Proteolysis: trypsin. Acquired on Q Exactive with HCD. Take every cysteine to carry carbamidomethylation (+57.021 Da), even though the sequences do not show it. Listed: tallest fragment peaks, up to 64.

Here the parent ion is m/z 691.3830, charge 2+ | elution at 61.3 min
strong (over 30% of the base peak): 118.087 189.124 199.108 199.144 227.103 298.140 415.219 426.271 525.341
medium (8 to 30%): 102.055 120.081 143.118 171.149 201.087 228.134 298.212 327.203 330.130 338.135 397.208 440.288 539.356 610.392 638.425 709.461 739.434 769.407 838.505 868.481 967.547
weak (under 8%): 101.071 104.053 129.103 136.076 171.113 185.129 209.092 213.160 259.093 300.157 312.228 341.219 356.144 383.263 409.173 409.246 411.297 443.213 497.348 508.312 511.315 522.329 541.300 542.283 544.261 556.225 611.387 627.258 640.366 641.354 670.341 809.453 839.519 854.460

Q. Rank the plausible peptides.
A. VVVQVLAEEPEAV (99%)

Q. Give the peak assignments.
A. {"118.09": "y1", "189.12": "y2", "415.22": "y4", "544.26": "y5", "199.14": "b2", "298.21": "b3", "426.27": "b4", "525.34": "b5", "638.43": "b6", "709.46": "b7", "838.51": "b8", "967.55": "b9", "171.11": "y2-H2O", "300.16": "y3-H2O", "397.21": "y4-H2O", "409.25": "b4-NH3", "508.31": "b5-NH3", "171.15": "a2", "497.35": "a5", "185.13": "internal LA", "199.11": "internal EP-CO", "201.09": "internal AE", "209.09": "internal EP-H2O", "213.16": "internal VL", "227.10": "internal EP", "228.13": "internal VQ", "259.09": "internal EE", "298.14": "internal PEA", "327.20": "internal VVQ", "330.13": "internal AEE", "338.14": "internal EEP-H2O", "341.22": "internal QVL", "356.14": "internal EEP", "440.29": "internal VQVL", "443.21": "internal LAEE", "101.07": "Q immonium", "102.06": "E immonium"}

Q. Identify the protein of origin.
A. Fatty acid synthase (FASN, P49327), residues 1852 to 1864.

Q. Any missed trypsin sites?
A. None.

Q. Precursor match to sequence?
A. A theoretical m/z of 691.3823 puts the error at +1.0 ppm.